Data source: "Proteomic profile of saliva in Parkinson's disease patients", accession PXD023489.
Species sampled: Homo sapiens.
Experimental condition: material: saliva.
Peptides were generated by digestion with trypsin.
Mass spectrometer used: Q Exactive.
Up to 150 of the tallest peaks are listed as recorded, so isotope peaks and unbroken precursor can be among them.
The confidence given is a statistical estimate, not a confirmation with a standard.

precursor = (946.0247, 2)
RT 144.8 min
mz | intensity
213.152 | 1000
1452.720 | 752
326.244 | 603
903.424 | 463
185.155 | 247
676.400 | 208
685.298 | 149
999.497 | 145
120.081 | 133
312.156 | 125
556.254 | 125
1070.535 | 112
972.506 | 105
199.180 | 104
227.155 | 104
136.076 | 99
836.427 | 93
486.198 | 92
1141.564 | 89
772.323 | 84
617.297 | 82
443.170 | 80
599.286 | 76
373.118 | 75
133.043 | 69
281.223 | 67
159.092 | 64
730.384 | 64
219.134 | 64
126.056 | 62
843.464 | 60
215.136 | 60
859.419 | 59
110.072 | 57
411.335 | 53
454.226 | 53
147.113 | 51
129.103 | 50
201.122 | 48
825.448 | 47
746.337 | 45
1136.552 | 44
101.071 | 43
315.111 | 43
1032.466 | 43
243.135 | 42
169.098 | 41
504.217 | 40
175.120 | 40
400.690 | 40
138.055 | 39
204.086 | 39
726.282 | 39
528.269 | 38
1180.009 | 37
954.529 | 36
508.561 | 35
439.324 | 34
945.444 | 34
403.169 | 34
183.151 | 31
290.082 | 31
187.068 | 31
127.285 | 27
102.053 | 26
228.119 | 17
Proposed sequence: LVLIPDVAAYC[Carbamidomethyl]PAYVVK (99%)
Modifications: carbamidomethylation on C11
Theoretical neutral mass: 1890.0325 Da
Matched intensity: 37%
Bond coverage: 8 of 16
Termini: one end was not made by the enzyme
Ions assigned: 129.103 y1-18; 133.043 immonium C(cam); 136.076 immonium Y; 147.113 y1; 312.156 int(PDV); 326.244 b3; 411.335 a4; 439.324 b4; 454.226 int(PDVAA); 617.297 int(PDVAAY); 676.400 y6; 836.427 y7; 999.497 y8; 1070.535 y9; 1141.564 y10; 1452.720 y13